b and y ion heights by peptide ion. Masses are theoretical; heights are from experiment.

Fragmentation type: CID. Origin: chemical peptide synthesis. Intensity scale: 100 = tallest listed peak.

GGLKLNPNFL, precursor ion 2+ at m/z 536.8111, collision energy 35
279.170	8	y2
356.229	4	b4
397.730	8	b8++
469.313	7	b5
471.264	100	b9++
490.266	20	y4
508.300	10	y9++
583.356	27	b6
604.309	6	y5
717.393	1	y6
794.452	14	b8
941.520	2	b9

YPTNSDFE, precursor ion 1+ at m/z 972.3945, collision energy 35
295.129	2	y2
362.171	5	b3
410.156	2	y3
476.214	13	b4
497.188	10	y4
563.246	15	b5
611.231	7	y5
678.273	100	b6
712.278	9	y6
809.331	35	y7
825.341	26	b7

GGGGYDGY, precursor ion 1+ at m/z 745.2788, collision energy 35
229.093	4	b4
239.103	2	y2
354.130	7	y3
392.156	59	b5
507.183	100	b6
517.193	18	y4
564.205	60	b7
574.214	11	y5
631.236	29	y6
688.257	3	y7

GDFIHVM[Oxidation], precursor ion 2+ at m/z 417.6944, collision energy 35
166.053	8	y1
173.056	23	b2
265.122	17	y2
320.124	32	b3
331.670	100	y5++
389.184	11	y6++
402.181	77	y3
433.208	15	b4
515.265	65	y4
570.267	13	b5
662.333	77	y5
669.336	9	b6